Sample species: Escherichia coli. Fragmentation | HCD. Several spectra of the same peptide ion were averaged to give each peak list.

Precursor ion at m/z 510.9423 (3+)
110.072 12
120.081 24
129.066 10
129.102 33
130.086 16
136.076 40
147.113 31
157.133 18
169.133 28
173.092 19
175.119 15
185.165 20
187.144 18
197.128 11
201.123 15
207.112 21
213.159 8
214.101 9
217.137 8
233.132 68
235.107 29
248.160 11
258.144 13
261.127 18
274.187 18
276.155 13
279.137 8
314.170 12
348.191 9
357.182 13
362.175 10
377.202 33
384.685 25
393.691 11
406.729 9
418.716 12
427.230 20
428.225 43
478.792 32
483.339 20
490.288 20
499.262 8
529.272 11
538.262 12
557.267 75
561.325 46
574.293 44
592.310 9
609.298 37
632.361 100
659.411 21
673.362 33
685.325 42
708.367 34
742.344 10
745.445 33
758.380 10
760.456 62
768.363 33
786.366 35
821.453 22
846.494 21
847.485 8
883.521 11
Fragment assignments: 147.113 y(1); 276.155 y(2); 377.202 y(3); 490.288 y(4); 561.325 y(5); 632.361 y(6); 745.445 y(7); 846.494 y(8); 428.225 b(4); 557.267 b(5); 279.137 b(5) 2+; 685.325 b(6); 786.366 b(7); 393.691 b(7) 2+; 129.102 y(1)-H2O; 130.086 y(1)-NH3; 258.144 y(2)-H2O; 768.363 b(7)-H2O; 384.685 b(7)-H2O 2+; 529.272 a(5); 758.380 a(7); 847.485 y(8) isotope
Sequence: RAEAEQTLAALTEK
Confidence: 0.99
Next best: none close
Chemical formula: C64H111N19O24; Bond coverage: 10 of 13; Protein: UPF0381 protein YfcZ (yfcZ, P0AD33); Protein positions: 37-50; Taxon: Escherichia coli; Order not fixed by the main ion series: R1-A4